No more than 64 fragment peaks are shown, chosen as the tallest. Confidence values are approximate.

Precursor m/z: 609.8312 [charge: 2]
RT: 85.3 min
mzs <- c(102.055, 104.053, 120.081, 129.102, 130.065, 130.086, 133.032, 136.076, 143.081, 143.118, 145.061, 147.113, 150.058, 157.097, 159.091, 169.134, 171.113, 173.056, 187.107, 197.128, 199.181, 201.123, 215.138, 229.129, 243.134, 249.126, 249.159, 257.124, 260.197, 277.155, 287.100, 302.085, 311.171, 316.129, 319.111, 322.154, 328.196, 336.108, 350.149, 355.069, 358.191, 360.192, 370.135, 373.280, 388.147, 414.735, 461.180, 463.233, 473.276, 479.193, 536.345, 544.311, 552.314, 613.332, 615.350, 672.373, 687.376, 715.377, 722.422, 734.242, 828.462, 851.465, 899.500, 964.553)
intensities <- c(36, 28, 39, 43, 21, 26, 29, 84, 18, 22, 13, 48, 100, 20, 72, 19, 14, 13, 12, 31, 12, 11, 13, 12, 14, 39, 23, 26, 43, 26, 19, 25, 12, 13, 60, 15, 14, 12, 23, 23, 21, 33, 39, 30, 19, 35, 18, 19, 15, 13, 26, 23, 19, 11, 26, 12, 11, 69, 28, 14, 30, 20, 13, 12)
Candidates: {"VGAGAPVYLAAVM": "99%"}
Modifications: none
Molecular formula: C56H91N13O15S
Mass error: +0.0 ppm
Intensity explained: 34%
Bond coverage: 7 of 12
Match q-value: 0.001
Neutral mass: 1217.648 Da
Specificity: one end was not made by the enzyme
Order taken from the database: V1-G2, A3-V7
Ions assigned: M immonium 104.053, a2 129.102, Y immonium 136.076, y1 150.058, b2 157.097, y2 249.126, internal GAGA 257.124, internal PVY 360.192, internal PVYL 473.276, internal PVYLA 544.311, b7 552.314, internal PVYLAA 615.350, b8 715.377, b9 828.462, b10 899.500

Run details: The biological material was derived from Drosophila melanogaster. Proteolysis was carried out with trypsin. Instrument: Q Exactive, HCD.